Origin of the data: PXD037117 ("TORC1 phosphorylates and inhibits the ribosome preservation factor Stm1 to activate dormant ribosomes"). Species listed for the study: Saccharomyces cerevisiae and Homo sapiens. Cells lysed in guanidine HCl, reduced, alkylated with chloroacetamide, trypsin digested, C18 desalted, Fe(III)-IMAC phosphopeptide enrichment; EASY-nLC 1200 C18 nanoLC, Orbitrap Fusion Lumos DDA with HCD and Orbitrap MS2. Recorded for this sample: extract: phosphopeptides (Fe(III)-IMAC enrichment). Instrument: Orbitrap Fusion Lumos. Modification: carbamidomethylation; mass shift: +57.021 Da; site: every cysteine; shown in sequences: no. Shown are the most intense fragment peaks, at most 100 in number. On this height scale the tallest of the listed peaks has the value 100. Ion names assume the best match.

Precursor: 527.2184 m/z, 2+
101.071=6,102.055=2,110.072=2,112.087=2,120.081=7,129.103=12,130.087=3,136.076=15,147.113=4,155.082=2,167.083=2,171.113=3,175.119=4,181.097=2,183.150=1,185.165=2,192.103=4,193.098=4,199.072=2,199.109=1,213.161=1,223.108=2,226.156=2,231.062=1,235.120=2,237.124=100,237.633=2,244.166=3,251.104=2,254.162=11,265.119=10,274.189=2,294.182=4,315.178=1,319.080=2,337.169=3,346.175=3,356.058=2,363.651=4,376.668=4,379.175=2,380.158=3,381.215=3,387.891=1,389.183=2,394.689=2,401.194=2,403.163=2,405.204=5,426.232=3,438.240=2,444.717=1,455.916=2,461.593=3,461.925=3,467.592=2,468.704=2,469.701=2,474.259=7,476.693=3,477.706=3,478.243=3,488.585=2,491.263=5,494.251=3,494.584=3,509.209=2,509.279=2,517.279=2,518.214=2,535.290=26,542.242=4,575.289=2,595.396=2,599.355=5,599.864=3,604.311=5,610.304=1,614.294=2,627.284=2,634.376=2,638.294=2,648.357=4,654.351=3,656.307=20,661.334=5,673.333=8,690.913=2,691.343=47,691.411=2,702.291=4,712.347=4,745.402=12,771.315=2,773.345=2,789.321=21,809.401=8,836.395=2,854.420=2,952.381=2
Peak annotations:
237.124 → a(2)
691.343 → y(7)-98
535.290 → y(5)
789.321 → y(7)
136.076 → Imm-Y
129.103 → y(1)-18
265.119 → b(2)
120.081 → Imm-F
604.311 → y(6)-98
147.113 → y(1)
294.182 → y(2)
702.291 → y(6)
381.215 → y(3)
346.175 → y(7)-98^2
130.087 → y(1)-17
476.693 → y(8)^2
155.082 → int PG
771.315 → y(7)-18
517.279 → y(5)-18
389.183 → int PGSF
518.214 → parent-18^2
251.104 → int YS
438.240 → y(4)
223.108 → int YS-28
952.381 → y(8)
Rank 1: TYSS(+79.97)PGSFK
Posterior probability: 98%
Modifications: phosphorylation on S4 | Calculated mass: 1052.4216 Da | Matched intensity: 54% | Neutral mass: 1052.422 Da | Order not fixed by the main ion series: none